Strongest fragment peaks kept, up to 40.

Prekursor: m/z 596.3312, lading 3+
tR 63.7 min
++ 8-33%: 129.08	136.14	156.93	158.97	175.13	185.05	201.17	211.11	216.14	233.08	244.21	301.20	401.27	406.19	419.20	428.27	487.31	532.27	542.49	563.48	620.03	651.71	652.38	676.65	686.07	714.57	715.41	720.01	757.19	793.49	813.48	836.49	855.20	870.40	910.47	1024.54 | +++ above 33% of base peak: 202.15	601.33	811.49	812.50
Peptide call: SNFSLLTNVPIPSNKR (confidence 99%)
Elemental formula: C79H131N23O24
Theoretical neutral mass: 1785.9737 Da
Share of listed intensity explained: 63%
Bond coverage: 12 of 15
Taxon: Mus musculus
Residues the ladder does not order: S1-N2, P12-S13, N14-K15
Matched peaks:
175.13 → y1+
601.33 → y5+
301.20 → y5++
714.57 → y6+
811.49 → y7+
910.47 → y8+
1024.54 → y9+
563.48 → y10++
620.03 → y11++
676.65 → y12++
720.01 → y13++
202.15 → b2+
686.07 → b13++
487.31 → y4-NH3+
185.05 → b2-NH3+
419.20 → b4-NH3+
532.27 → b5-NH3+
793.49 → y14++ or y7-H2O+
812.50 → y7+ isotope

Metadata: The sample analysed here came from Mus musculus. Experimental condition: strain: Swiss; material: brain synaptic membrane fraction; time: postnatal day 15. The digest was prepared with trypsin. Instrument: Orbitrap Fusion, HCD. Low-resolution MS/MS; allow 0.5 m/z on fragment masses.